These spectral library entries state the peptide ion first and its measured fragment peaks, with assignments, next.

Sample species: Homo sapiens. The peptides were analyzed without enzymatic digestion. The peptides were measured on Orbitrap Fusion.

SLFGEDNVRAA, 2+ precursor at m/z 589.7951
86.096 2 immonium L/I
120.081 12 immonium F
173.129 18 a2
201.123 7 b2
205.097 2 internal-FG
317.194 4 y3
348.192 2 b3
416.262 2 y4
530.305 8 y5
534.257 1 b5
645.332 11 y6
671.311 1
774.374 8 y7
818.380 1
831.395 41 y8
862.395 2 b8
978.463 62 y9
1018.496 4 b9
1089.533 3 b10
1160.562 4
1178.581 100 p
Match confidence: almost certain

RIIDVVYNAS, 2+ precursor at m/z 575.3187
84.080 2
86.096 5 immonium L/I
87.055 2 immonium N
106.049 2 y1
110.071 2
120.080 2
129.102 4
136.075 27 immonium Y
157.133 2
158.092 3 internal-NA-CO
173.479 10
173.489 1
177.086 7 y2
185.128 2
186.087 5 internal-NA
203.102 10
233.091 1
273.119 2 y3-H2O
278.113 12 internal-YN
291.129 4 y3
349.149 4 internal-YNA
383.277 2 b3
419.157 3
430.255 1 b7 2+
437.166 7 y4-NH3
454.193 4 y4
481.276 4 b4-NH3
498.304 38 b4
508.798 2
512.333 2
514.282 3 b9-NH3 2+
530.233 2
530.286 2
540.040 2
548.330 2
553.263 4 y5
557.800 2
566.808 5 p-NH3 2+
568.273 2
568.329 1
569.375 3 a5
572.437 1
580.348 2 b5-NH3
596.389 2
597.373 33 b5
612.177 2
626.241 2
633.706 5
633.829 3
668.445 16 a6
680.368 2
696.441 83 b6
736.263 2
756.542 2
831.510 13 a7
833.372 2
859.504 48 b7
945.551 3 a8
946.457 7
973.548 69 b8
1044.585 100 b9
1131.614 31
1149.513 38
1149.628 42 p
Match confidence: almost certain

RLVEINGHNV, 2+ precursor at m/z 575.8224
110.071 6 immonium H
498.305 2 b4
611.389 1 b5
725.432 3 b6
754.458 4 a7
782.453 9 b7
874.488 2
891.516 6 a8
919.512 6 b8
922.464 1
961.548 2
1005.561 1
1016.512 1
1033.541 6
1051.565 2
1132.607 3
1150.636 100 p
Match confidence: almost certain